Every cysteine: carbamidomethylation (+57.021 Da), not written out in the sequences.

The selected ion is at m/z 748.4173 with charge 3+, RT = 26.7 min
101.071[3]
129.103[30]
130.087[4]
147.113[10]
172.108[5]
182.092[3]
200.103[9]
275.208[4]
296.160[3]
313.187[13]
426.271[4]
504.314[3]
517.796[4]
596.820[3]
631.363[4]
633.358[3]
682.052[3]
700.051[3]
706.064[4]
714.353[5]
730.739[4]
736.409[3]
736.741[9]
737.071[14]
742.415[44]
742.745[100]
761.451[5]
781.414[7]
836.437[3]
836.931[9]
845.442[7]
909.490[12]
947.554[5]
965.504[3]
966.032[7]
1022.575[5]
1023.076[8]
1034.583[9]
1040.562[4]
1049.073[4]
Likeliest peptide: QALLKQGQDNLSSVKETQKK [very strong, 99%]
Calculated mass: 2242.2281 Da
Cleavages seen: 13 of 19
Source protein: Endoplasmic reticulum resident protein 29 (ERP29, P30040)
Location: 178-197
Protein's organism: Homo sapiens
Observed mass: 2242.230 Da
Ion assignments:
* 742.75 = prec-NH3+++
* 742.42 = prec-H2O+++
* 129.10 = y1-H2O
* 313.19 = b3
* 909.49 = y16++
* 147.11 = y1
* 200.10 = b2
* 1034.58 = y9
* 836.93 = y15-NH3++
* 1023.08 = y18++ iso1
* 781.41 = y14++
* 966.03 = y17++
* 845.44 = y15++
* 172.11 = a2
* 947.55 = y8
* 761.45 = y6
* 1022.58 = y18++
* 1040.56 = b19-NH3++
* 426.27 = b4
* 130.09 = y1-NH3
* 1049.07 = b19++
* 275.21 = y2
* 517.80 = y9++
* 631.36 = y11++
* 682.05 = y18+++
* 633.36 = y5
* 596.82 = b11-NH3++
* 836.44 = y15-H2O++
* 101.07 = a1
* 296.16 = b3-NH3
* 504.31 = y4
* 182.09 = b2-H2O
* 965.50 = b9-NH3

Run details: The sample was obtained from Homo sapiens. Sample conditions: strain: K562; material: cytoplasmic fraction; extract: total protein; method: nanoLC-MS/MS Q Exactive Plus, data-dependent. The proteins underwent trypsin digestion. MS/MS fragmentation: HCD.